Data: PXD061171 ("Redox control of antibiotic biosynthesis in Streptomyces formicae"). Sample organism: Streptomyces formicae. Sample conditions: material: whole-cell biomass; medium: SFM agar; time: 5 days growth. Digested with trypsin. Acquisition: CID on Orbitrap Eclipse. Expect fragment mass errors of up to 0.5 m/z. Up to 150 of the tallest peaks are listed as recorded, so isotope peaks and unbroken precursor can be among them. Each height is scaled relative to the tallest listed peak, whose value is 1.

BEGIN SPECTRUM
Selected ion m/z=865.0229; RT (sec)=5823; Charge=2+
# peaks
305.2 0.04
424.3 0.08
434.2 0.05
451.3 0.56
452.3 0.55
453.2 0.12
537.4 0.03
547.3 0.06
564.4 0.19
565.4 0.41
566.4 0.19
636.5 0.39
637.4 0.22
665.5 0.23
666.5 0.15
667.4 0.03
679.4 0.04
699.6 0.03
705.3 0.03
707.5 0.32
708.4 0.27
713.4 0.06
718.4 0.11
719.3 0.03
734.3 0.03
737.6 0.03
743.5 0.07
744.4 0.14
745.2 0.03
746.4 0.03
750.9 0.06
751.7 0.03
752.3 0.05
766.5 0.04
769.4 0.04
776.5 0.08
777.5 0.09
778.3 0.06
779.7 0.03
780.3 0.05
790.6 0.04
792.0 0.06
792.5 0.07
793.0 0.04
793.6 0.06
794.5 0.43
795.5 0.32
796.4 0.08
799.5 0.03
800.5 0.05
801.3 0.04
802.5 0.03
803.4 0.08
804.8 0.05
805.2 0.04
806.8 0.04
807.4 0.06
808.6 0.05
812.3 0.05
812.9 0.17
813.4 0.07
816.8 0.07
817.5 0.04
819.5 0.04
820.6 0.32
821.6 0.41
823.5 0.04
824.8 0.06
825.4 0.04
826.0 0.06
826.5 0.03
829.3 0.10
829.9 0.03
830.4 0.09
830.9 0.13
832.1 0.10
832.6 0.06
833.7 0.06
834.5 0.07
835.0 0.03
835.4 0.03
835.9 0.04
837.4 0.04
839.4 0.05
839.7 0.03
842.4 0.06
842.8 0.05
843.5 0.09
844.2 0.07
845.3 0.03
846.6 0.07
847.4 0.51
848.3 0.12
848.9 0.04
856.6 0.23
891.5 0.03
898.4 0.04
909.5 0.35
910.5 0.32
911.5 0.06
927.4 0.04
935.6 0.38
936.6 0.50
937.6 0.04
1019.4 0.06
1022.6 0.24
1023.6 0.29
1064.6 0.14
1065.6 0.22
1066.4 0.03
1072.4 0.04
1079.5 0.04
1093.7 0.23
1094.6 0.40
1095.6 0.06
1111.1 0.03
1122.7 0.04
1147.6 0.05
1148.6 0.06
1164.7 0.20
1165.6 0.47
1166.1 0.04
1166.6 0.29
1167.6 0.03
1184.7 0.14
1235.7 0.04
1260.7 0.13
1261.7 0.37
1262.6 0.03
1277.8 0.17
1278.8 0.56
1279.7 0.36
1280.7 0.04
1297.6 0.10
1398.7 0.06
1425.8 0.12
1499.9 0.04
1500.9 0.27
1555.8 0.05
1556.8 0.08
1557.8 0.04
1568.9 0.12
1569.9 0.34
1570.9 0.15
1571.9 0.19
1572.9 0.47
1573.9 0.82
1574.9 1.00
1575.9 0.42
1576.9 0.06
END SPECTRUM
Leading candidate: [TMTpro]-FLAAIDETIK[TMTpro]
ID confidence: 99%
PTMs: a TMTpro tag on the N-terminus and a TMTpro tag on K10
Precursor error: -0.4 ppm
Marked peaks:
| m/z | ion |
|---|---|
| 424.3 | a1 |
| 451.3 | y1 |
| 537.4 | a2 |
| 564.4 | y2 |
| 565.4 | b2 |
| 566.4 | b2 iso1 |
| 636.5 | b3 |
| 665.5 | y3 |
| 679.4 | a4 |
| 707.5 | b4 |
| 776.5 | y4-H2O |
| 777.5 | y4-NH3 |
| 794.5 | y4 |
| 820.6 | b5 |
| 909.5 | y5 |
| 935.6 | b6 |
| 1022.6 | y6 |
| 1064.6 | b7 |
| 1093.7 | y7 |
| 1164.7 | y8 |
| 1165.6 | b8 |
| 1260.7 | b9-H2O |
| 1277.8 | y9 |
| 1278.8 | b9 |
| 1279.7 | b9 iso1 |